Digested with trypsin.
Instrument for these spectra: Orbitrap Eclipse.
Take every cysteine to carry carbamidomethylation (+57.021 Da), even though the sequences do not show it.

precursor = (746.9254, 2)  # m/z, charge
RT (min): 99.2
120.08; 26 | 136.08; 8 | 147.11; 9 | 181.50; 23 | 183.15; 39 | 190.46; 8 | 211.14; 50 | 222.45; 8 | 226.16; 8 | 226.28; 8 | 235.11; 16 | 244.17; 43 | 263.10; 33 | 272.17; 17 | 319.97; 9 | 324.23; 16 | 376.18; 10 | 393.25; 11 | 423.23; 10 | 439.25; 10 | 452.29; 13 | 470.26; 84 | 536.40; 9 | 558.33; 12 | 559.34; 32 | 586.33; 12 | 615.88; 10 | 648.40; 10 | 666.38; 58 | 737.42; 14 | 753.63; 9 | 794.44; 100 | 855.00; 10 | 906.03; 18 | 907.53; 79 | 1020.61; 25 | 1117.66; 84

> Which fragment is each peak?
y1 +K 147.11, y2 +P 244.17, y4 +PE 470.26, y6 +PV 666.38, y7 +A 737.42, y8 +G 794.44, y9 +L 907.53, y10 +L 1020.61, y11 +P 1117.66, y11++ 559.34, y12++ +L 615.88, b2 +FD 263.10, b3 +L 376.18, b5 +PL 586.33, y2-H2O 226.16, a2 235.11, a5 558.33, int LP-CO 183.15, int LP 211.14, int LPL 324.23, int PVPE 423.23, int DLPL 439.25, int PLLGA 452.29, immonium F 120.08

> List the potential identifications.
FDLPLLGAPVPEPK, probability 0.99

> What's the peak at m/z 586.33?
It is b5 at m/z 586.33: the first 5 residues (FDLPL), charge 1+.

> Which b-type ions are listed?
b2, b3 and b5.

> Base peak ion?
The peak at m/z 794.44 is the ion y8, which here means the last 8 residues (GAPVPEPK), charge 1+.

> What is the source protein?
GAF domain-containing protein (TGME49_270800, S8GIX1), residues 745 to 758.